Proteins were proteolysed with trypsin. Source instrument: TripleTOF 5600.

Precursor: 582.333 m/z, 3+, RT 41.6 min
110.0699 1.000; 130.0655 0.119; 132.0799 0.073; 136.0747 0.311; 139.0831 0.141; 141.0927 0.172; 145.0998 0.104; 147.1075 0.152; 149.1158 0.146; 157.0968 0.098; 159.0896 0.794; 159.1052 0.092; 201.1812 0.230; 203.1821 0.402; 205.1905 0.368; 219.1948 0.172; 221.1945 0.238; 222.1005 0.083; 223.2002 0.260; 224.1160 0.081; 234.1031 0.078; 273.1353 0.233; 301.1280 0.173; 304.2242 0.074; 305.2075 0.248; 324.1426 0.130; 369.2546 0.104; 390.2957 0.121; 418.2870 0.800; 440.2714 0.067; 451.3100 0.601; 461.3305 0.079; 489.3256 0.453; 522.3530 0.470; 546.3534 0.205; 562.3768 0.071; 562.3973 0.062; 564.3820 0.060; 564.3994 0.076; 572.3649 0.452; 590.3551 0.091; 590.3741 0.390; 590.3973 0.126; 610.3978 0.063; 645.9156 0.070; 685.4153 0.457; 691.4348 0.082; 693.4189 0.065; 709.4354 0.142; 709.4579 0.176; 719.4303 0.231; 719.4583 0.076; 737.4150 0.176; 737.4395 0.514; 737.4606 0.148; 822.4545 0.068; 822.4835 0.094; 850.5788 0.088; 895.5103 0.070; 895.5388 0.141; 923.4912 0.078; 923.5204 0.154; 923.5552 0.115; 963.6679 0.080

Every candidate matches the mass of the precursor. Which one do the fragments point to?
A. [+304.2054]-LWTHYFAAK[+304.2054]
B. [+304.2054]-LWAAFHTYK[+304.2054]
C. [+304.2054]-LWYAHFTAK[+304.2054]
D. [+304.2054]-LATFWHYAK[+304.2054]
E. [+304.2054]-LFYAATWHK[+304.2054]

Option D.

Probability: 0.99
Ion assignments: 451.3100: y1 +K[+304.2054] | 522.3530: y2 +A | 685.4153: y3 +Y | 822.4835: y4 +H | 418.2870: b1 +[+304.2054]-L | 489.3256: b2 +A | 590.3741: b3 +T | 737.4395: b4 +F | 923.5204: b5 +W | 572.3649: b3-H2O | 719.4303: b4-H2O | 390.2957: a1 | 461.3305: a2 | 562.3768: a3 | 301.1280: HY internal | 324.1426: WH internal | 110.0699: H immonium | 136.0747: Y immonium | 159.0896: W immonium | 305.2075: cleaved tag